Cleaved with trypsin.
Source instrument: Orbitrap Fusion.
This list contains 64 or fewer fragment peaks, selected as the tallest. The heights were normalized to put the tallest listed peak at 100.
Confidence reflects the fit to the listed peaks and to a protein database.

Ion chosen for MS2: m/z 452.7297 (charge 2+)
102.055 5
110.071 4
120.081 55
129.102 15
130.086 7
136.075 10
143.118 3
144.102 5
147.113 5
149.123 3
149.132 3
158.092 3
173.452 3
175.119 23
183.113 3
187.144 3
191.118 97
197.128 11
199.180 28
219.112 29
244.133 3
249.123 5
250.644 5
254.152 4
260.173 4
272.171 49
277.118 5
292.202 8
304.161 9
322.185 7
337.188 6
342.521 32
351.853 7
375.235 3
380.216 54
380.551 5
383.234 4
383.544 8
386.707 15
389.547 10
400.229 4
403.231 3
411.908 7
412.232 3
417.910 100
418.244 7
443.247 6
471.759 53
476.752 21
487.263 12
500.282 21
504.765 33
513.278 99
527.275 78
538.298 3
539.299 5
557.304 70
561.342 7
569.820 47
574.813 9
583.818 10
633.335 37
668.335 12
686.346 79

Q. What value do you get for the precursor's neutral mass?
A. By the relation M = (m/z − 1.00728) × 2, M is 903.445 Da.

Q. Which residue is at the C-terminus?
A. Arginine, R.

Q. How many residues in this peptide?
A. A total of 8 residues.

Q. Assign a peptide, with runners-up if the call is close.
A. AFEGPVER
Confidence: 0.99

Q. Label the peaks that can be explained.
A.
175.119,y1
304.161,y2
403.231,y3
500.282,y4
250.644,y4 2+
557.304,y5
686.346,y6
219.112,b2
158.092,y1-NH3
668.335,y6-H2O
191.118,a2
254.152,int GPV
102.055,imm. E
120.081,imm. F

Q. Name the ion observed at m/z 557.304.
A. Peak m/z 557.304 -> y5: the last 5 residues (GPVER), charge 1+.